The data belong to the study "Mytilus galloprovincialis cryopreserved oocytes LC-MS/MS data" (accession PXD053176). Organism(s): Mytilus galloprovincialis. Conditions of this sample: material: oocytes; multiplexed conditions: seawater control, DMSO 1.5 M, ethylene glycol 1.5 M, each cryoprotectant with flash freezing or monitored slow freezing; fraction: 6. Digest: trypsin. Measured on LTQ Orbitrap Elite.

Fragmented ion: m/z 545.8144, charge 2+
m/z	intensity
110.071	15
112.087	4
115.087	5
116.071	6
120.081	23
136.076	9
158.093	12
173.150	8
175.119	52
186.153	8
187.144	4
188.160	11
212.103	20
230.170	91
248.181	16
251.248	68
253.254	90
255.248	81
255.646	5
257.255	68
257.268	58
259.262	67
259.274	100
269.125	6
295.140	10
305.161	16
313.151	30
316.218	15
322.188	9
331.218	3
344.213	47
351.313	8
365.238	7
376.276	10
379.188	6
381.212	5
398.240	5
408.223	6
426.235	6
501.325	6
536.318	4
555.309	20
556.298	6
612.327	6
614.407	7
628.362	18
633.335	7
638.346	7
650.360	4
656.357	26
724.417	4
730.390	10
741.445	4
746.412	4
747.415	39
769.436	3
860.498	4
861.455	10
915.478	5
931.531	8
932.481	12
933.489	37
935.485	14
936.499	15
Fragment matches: 175.12 y1+ +R, 322.19 y2+ +F, 536.32 y4+ +TI, 650.36 y5+ +N, 747.42 y6+ +P, 344.21 b1+ +[TMT6plex]-N, 555.31 b3+ +PN, 656.36 b4+ +T, 769.44 b5+ +I, 158.09 y1-NH3+, 305.16 y2-NH3+, 633.34 y5-NH3+, 730.39 y6-NH3+, 638.35 b4-H2O+, 316.22 a1+, 628.36 a4+, 741.45 a5+, 295.14 internal PNT-H2O, 313.15 internal PNT, 426.24 internal PNTI, 112.09 immonium R-NH3, 120.08 immonium F, 230.17 intact tag
First choice: [TMT6plex]-NPNTIFR
Match probability: 99%
Mods: a TMT 6/10/11-plex tag on the N-terminus
Formula: C46[13C]4H80N13[15N]O13
Calculated mass: 1089.6134 Da
Mass error: +0.8 ppm
Intensity explained: 35%
Backbone bonds with an ion: 6 of 6
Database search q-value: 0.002
Organism: Mytilus galloprovincialis
Residues the ladder does not order: none